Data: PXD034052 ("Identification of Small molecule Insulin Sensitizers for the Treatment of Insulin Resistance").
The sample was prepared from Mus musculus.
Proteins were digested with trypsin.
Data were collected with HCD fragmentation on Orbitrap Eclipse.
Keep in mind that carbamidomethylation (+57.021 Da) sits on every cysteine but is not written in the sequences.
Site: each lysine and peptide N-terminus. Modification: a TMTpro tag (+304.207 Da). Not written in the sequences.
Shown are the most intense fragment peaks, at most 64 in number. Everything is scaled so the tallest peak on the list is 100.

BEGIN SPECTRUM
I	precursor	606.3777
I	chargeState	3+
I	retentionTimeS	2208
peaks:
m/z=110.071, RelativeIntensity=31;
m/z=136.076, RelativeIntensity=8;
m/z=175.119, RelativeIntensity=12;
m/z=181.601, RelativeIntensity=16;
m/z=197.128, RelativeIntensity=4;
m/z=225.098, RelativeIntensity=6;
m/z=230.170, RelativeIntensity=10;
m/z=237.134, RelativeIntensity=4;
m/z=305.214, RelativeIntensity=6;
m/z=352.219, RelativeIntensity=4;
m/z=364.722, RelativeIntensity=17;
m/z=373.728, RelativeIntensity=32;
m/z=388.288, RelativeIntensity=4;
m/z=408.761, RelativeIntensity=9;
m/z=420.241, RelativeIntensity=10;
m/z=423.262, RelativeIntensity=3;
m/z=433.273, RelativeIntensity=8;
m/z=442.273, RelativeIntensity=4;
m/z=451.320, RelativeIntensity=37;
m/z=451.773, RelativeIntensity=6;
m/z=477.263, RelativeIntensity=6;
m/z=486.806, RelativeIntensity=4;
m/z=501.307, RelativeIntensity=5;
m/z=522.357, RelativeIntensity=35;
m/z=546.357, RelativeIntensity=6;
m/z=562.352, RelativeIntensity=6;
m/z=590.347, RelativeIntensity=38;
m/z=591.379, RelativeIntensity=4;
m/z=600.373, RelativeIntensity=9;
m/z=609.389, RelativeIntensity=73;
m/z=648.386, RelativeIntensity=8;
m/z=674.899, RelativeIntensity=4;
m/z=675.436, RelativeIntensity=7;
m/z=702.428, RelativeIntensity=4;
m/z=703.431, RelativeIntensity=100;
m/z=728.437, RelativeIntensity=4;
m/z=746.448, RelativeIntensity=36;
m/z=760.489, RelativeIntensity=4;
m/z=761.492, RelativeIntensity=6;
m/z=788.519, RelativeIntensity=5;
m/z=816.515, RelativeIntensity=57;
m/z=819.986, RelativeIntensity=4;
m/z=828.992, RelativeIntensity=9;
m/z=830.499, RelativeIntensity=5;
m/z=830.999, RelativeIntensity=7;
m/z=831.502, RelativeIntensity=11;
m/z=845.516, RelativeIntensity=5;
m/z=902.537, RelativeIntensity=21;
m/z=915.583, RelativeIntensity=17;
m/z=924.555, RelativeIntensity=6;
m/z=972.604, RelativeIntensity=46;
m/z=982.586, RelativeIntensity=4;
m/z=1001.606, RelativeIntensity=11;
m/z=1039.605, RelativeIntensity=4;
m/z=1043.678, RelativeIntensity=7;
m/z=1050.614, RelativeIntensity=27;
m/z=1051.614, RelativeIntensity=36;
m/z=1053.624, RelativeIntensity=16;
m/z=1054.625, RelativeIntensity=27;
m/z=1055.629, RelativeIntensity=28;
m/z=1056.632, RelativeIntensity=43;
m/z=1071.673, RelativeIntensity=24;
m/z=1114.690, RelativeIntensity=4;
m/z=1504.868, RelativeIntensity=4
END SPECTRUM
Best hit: DGLLIVGVHSAK [very strong, 99%]
Monoisotopic mass: 1816.1068 Da; Precursor mass error: +2.5 ppm; From protein: NHL repeat-containing protein 2 (Nhlrc2, Q8BZW8); Observed mass: 1816.111 Da; Stretches of unproven order: none
Peaks accounted for:
* 110.071 = imm H
* 225.098 = HS internal
* 237.134 = VH internal
* 305.214 = whole tag
* 364.722 = y_4-H2O(2+)
* 373.728 = y_4(2+)
* 420.241 = b_1
* 423.262 = y_5(2+)
* 451.320 = y_1
* 451.773 = y_6(2+)
* 477.263 = b_2
* 501.307 = y_7(2+)
* 522.357 = y_2
* 562.352 = a_3
* 590.347 = b_3
* 591.379 = y_3-H2O
* 600.373 = parent-H2O(3+)
* 609.389 = y_3
* 648.386 = b_10(2+)
* 674.899 = b_11-H2O(2+)
* 675.436 = a_4
* 703.431 = b_4
* 728.437 = y_4-H2O
* 746.448 = y_4
* 788.519 = a_5
* 816.515 = b_5
* 845.516 = y_5
* 902.537 = y_6
* 915.583 = b_6
* 972.604 = b_7
* 1001.606 = y_7
* 1043.678 = a_8
* 1071.673 = b_8
* 1114.690 = y_8